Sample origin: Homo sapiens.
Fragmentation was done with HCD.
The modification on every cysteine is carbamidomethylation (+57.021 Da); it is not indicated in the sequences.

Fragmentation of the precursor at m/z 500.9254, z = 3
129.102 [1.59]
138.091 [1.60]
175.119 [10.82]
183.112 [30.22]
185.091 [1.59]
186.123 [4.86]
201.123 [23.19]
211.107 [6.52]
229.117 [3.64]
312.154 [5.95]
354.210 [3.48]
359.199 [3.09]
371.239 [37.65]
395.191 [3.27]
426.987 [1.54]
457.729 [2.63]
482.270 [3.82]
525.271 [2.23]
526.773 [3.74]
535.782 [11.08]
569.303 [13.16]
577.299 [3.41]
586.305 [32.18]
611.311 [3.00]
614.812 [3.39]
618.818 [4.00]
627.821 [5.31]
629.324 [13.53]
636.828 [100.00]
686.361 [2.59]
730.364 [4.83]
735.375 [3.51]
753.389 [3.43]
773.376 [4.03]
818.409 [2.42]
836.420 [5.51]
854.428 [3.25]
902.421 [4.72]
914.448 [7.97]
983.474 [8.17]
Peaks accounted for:
175.119  y1
371.239  y3
186.123  y3²⁺
629.324  y5
730.364  y6
914.448  y8
457.729  y8²⁺
535.782  y9²⁺
586.305  y10²⁺
636.828  y11²⁺
686.361  y12²⁺
229.117  b2
354.210  y3-NH3
482.270  y4-H2O
611.311  y5-H2O
526.773  y9-H2O²⁺
577.299  y10-H2O²⁺
627.821  y11-H2O²⁺
211.107  b2-H2O
312.154  b3-H2O
569.303  b5-H2O
753.389  b7-H2O
854.428  b8-H2O
983.474  b9-H2O
201.123  a2
185.091  PS internal
359.199  TTR internal
Proposed sequence: EVTTRPSTEEPVR (secure, 99%)
Modifications: none
Error: -2.4 ppm
Intensity explained: 83%
Bonds covered: 9 of 12
Protein match: ATPase MORC2 (MORC2, Q9Y6X9)
Residues: 596-608